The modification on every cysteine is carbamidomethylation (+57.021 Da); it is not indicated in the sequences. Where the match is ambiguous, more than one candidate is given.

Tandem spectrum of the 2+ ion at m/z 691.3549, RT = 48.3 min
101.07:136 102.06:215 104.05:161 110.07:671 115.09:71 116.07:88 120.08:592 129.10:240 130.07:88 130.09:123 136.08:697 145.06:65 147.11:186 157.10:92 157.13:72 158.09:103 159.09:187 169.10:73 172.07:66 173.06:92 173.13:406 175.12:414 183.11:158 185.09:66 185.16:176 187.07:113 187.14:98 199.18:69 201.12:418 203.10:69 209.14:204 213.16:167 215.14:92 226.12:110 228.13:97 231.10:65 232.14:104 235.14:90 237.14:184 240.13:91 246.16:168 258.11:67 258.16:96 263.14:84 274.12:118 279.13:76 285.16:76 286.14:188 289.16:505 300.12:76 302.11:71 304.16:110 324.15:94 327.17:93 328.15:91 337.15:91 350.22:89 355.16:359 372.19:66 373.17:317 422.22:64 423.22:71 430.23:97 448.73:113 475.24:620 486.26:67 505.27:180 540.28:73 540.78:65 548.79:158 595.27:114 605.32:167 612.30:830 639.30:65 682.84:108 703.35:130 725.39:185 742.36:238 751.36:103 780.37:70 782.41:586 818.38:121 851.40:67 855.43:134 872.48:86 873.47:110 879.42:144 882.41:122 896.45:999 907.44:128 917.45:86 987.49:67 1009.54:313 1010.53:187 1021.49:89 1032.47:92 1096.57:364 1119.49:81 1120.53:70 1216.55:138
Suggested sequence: GDLSLNGIHWGGR
ID confidence: 0.99
Elemental formula: C60H92N20O18
Monoisotopic mass: 1380.6898 Da
Share of listed intensity explained: 54%
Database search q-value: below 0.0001
Observed mass: 1380.695 Da
Order not fixed by the main ion series: G1-D2
Identified fragments: 110.07 (imm H) | 145.06 (a_2) | 158.09 (y_1-NH3) | 159.09 (imm W) | 172.07 (internal-NG) | 173.06 (b_2) | 173.13 (internal-LS-CO) | 175.12 (y_1) | 183.11 (internal-LS-H2O) | 201.12 (internal-LS) | 228.13 (internal-LN) | 232.14 (y_2) | 285.16 (internal-LNG) | 286.14 (b_3) | 289.16 (y_3) | 324.15 (internal-HW) | 355.16 (b_4-H2O) | 372.19 (internal-SLNG) | 373.17 (b_4) | 422.22 (internal-NGIH) | 448.73 (y_8++) | 475.24 (y_4) | 505.27 (y_9++) | 540.28 (y_10-NH3++) | 548.79 (y_10++) | 595.27 (y_5-NH3) | 605.32 (y_11++) | 612.30 (y_5) | 682.84 (prec-NH3++) | 725.39 (y_6) | 782.41 (y_7) | 879.42 (y_8-NH3) | 896.45 (y_8) | 1009.54 (y_9) | 1096.57 (y_10)
Likely interfering peptide: HVINYDLPSDVDEYVHR/3 at m/z 691.00, with 237.14 (b_2) | 350.22 (b_3) | 703.35 (y_5) | 742.36 (b_6) | 818.38 (y_6) | 917.45 (y_7) | 1216.55 (y_10)

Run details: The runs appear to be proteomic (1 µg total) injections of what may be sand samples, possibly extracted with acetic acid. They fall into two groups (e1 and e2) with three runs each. The peptides come from proteins digested with trypsin. Peptide fragmentation: HCD.